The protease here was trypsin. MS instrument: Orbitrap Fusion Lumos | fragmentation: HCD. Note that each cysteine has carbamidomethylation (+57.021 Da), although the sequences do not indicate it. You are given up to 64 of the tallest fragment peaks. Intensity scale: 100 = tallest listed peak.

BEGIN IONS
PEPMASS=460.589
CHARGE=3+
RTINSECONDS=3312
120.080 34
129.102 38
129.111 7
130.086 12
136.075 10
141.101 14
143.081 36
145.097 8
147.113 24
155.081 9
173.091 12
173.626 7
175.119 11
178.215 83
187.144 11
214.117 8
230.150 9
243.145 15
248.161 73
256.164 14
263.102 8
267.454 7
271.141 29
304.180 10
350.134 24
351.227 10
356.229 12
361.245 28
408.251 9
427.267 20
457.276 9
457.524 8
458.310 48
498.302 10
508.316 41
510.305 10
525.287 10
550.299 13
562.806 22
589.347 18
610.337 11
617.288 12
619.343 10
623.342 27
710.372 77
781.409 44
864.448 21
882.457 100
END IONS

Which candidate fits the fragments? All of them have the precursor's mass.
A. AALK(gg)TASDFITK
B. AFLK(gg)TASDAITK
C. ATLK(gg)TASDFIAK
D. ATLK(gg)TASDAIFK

Option A, AALK(gg)TASDFITK. Per candidate, the matched b and y ions number 13 for A, 3 for B, 2 for C and 2 for D.

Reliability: high
Fragment annotation:
y1: 147.113
y2: 248.161
y3: 361.245
y4: 508.316
y5: 623.342
y6: 710.372
y7: 781.409
y8: 882.457
y9^2: 562.806
y10^2: 619.343
b2: 143.081
b3: 256.164
b4: 498.302
y1-H2O: 129.102
y1-NH3: 130.086
y2-H2O: 230.150
y8-H2O: 864.448
y10-H2O^2: 610.337
int(TA-CO): 145.097
int(TA-H2O): 155.081
int(TA): 173.091
int(DF): 263.102
int(SDF): 350.134
int(LK(gg)): 356.229
int(ALK(gg)): 427.267
int(LK(gg)T): 457.276
Imm-F: 120.080